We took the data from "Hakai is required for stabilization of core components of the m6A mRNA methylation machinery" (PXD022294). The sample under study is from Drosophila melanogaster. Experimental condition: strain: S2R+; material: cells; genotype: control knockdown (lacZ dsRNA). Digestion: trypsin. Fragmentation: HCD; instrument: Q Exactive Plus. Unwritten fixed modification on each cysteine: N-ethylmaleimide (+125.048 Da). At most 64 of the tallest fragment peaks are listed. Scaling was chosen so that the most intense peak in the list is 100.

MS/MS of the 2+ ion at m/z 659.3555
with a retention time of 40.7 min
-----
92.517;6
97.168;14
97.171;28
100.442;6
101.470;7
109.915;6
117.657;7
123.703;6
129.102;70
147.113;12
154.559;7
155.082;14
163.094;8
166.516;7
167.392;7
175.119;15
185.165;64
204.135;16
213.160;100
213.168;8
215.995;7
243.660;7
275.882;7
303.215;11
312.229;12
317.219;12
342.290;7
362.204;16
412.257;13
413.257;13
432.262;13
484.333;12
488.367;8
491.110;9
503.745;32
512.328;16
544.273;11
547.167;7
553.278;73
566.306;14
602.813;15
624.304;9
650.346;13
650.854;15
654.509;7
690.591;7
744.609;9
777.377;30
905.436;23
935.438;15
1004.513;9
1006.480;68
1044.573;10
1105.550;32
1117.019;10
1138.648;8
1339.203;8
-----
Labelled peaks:
mz,ion
147.113,y1
303.215,y2
432.262,y3
777.377,y6
905.436,y7
1006.480,y8
503.745,y8(2+)
1105.550,y9
553.278,y9(2+)
602.813,y10(2+)
213.160,b2
312.229,b3
129.102,y1-H2O
544.273,y4-NH3
185.165,a2
650.346,precursor-H2O(2+)
650.854,precursor-H2O(2+) isotope
Putative peptide: LVVTQTDEERK, 99%
Modified residues: none
Molecular formula: C55H96N16O21
Theoretical neutral mass: 1316.6936 Da
Precursor error: +2.2 ppm
Share of listed intensity explained: 60%
Bonds covered: 8 of 10